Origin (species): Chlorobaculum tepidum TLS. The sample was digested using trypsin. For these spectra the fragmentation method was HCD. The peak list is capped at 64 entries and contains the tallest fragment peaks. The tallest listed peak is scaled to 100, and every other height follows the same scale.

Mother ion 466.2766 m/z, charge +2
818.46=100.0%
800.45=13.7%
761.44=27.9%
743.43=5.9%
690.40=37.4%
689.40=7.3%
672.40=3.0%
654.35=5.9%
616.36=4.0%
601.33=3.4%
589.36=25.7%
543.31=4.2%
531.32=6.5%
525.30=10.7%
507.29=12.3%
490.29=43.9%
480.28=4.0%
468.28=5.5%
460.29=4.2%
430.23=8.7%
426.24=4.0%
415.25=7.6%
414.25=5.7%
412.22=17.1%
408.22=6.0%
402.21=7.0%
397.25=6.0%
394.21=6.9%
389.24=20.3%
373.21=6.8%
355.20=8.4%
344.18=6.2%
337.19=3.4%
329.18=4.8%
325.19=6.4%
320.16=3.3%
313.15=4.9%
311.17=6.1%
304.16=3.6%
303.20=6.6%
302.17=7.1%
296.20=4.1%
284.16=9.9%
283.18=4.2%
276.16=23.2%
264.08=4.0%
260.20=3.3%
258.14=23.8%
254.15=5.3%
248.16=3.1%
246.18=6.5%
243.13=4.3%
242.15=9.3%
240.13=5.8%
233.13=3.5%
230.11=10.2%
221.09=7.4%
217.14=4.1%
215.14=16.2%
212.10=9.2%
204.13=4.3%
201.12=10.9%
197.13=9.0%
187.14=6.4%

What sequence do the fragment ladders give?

Precursor m/z 466.2766, charge 2+, neutral mass 930.539 Da.

y-ion ladder, read starting at the C-terminus, from H2O plus a proton (19.018):
y2 276.16: +257.14 = a gap that fits E + K, or R + T (order open)
y3 389.24: +113.08 = L/I
y4 490.29: +101.05 = T
y5 589.36: +99.07 = V
y6 690.40: +101.04 = T
y7 761.44: +71.04 = A
y8 818.46: +57.02 = G
Subtracting the last y ion from MH+: 113.09 = L/I

b ladder, starting at 1.007 for a proton, read from the N-terminus:
b 242.15: +241.14 = a gap that fits L/I + Q (order open)
b 543.31: +301.16 = a stretch of undetermined residues
Subtracting water and the last b ion from MH+: 370.23 = a stretch of undetermined residues

These steps get as far as LGATVTL(257.14 Da), leaving the gaps open. Read L as L or I.

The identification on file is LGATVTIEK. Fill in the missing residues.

EK weighs 257.138, for the gap of 257.14.
Total: 930.539 Da calculated, 930.539 Da from the precursor.

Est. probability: 99%
Peak identities:
* 187.14 = int(TI-28)
* 197.13 = int(TI-18)
* 201.12 = int(TV)
* 212.10 = int(GAT-18)
* 215.14 = int(TI)
* 230.11 = int(GAT)
* 242.15 = b3
* 243.13 = int(IE)
* 258.14 = y2-18
* 276.16 = y2
* 284.16 = int(TVT-18)
* 302.17 = int(TVT)
* 325.19 = b4-18
* 329.18 = int(GATV)
* 337.19 = y6-17(2+)
* 344.18 = int(TIE)
* 373.21 = int(ATVT)
* 389.24 = y3
* 415.25 = int(TVTI)
* 490.29 = y4
* 525.30 = b6-18
* 543.31 = b6
* 589.36 = y5
* 672.40 = y6-18
* 690.40 = y6
* 743.43 = y7-18
* 761.44 = y7
* 800.45 = y8-18
* 818.46 = y8